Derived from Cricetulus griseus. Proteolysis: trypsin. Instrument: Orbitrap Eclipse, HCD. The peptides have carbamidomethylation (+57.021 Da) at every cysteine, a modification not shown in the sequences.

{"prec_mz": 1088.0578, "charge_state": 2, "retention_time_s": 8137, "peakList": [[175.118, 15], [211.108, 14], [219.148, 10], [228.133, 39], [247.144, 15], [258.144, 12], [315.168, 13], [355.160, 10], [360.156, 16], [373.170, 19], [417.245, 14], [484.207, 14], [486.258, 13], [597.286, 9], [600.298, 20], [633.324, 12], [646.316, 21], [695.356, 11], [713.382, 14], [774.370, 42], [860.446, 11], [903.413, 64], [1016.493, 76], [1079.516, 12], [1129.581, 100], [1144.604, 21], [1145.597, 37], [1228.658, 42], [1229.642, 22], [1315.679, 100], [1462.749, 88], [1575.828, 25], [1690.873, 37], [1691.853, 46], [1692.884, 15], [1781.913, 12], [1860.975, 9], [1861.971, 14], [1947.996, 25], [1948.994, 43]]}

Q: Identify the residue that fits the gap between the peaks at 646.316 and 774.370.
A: The gap equals 128.054 and corresponds to glutamine (Q), which has a residue mass of 128.059.

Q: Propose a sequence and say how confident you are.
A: VQSGLDLFSVLLEQNDLER
Match probability: 90%
Other candidates: none found

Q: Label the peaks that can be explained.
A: y1 +R at 175.118, y3 +LE at 417.245, y5 +ND at 646.316, y6 +Q at 774.370, y7 +E at 903.413, y8 +L at 1016.493, y9 +L at 1129.581, y10 +V at 1228.658, y11 +S at 1315.679, y12 +F at 1462.749, y13 +L at 1575.828, y14 +D at 1690.873, y16 +GL at 1860.975, y17 +S at 1947.996, b2 +VQ at 228.133, b3 +S at 315.168, b6 +GLD at 600.298, b7 +L at 713.382, b8 +F at 860.446, b2-NH3 at 211.108, b4-NH3 at 355.160, SGL internal at 258.144, SGLD internal at 373.170, y16 13C at 1861.971, y17 13C at 1948.994

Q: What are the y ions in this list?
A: y1, y3, y5, y6, y7, y8, y9, y10, y11, y12, y13, y14, y16 and y17.

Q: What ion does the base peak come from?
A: m/z 1129.581, ion y9, the last 9 residues (LLEQNDLER), charge 1+.

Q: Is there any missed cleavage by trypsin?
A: No missed cleavages.

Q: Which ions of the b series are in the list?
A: b2, b3, b6, b7 and b8.